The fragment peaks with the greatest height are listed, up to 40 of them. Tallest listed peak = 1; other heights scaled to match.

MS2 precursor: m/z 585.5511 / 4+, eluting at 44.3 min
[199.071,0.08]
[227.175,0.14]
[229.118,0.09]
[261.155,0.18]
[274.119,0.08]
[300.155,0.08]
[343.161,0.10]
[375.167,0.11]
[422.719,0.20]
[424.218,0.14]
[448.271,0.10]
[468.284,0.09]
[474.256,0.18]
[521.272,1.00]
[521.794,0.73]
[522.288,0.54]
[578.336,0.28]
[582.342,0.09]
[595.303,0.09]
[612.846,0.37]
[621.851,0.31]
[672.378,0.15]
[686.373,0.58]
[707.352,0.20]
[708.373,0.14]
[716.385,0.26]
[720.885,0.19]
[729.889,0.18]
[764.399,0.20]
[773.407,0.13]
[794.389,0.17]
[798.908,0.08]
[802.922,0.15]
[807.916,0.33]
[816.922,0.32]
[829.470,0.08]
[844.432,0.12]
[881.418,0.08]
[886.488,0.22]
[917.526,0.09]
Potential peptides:
- RGIFRPISDISESSSWPYNK, confident
Chemical formula: C105H159N29O32
Source protein: Myofilin (PSYICH_LOCUS15409, A0A9P0D7X3)
Taxon: Psylliodes chrysocephalus
Measured neutral mass: 2338.175 Da
Order not fixed by the main ion series: R1-D9, N19-K20
Interpreted peaks: int(DI) (229.118) | y2 (261.155) | int(SW) (274.119) | int(PYN) (375.167) | y3 (424.218) | y4 (521.272) | b9²⁺ (521.794) | b10²⁺ (578.336) | b11-H2O²⁺ (612.846) | b11²⁺ (621.851) | b12²⁺ (686.373) | y5 (707.352) | b13-H2O²⁺ (720.885) | b13²⁺ (729.889) | b14-H2O²⁺ (764.399) | b14²⁺ (773.407) | y6 (794.389) | b15-H2O²⁺ (807.916) | b15²⁺ (816.922) | y7 (881.418)
Probably co-isolated: GDLGIEIPTEK [z=2] - b4 (343.161) | y4 (474.256) | y6 (716.385) | y7 (829.470) | y8 (886.488)

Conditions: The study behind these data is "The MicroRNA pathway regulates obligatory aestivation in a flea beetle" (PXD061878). The sample is from Psylliodes chrysocephalus. Conditions of this sample: material: whole body, adult females (pool of 4). The digesting enzyme was trypsin. Spectra were recorded on Q Exactive using HCD fragmentation.